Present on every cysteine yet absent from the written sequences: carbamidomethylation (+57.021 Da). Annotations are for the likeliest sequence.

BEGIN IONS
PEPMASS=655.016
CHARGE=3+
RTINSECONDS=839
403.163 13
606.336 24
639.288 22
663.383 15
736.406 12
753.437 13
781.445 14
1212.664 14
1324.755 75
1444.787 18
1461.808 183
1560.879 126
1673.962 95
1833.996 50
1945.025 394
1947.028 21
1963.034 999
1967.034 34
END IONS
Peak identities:
y6+ 753.437
y10++ 606.336
y11+ +L 1324.755
y12+ +H 1461.808
y13+ +V 1560.879
y14+ +I 1673.962
y15+ +C 1833.996
b3+ +ECI 403.163
b5+ +VH 639.288
y6-NH3+ 736.406
y12-NH3+ 1444.787
parent+ 1963.034
Top hit: ECIVHLCVAKPDRPLR
Confidence: strong
Modified residues: only the fixed ones; Molecular formula: C84H143N27O23S2; Calculated monoisotopic mass: 1962.0292 Da; Backbone bonds with an ion: 7 of 15; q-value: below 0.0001; Source protein: cAMP-dependent protein kinase type I-beta regulatory subunit (Prkar1b, P12849); Order not fixed by the main ion series: C7-K10, P11-R16

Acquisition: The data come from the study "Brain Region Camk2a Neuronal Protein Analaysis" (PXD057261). The material is from Mus musculus. Recorded for this sample: extract: BONCAT-labelled protein enrichment (DBCO beads). Proteins were digested with trypsin. Measured on timsTOF Pro.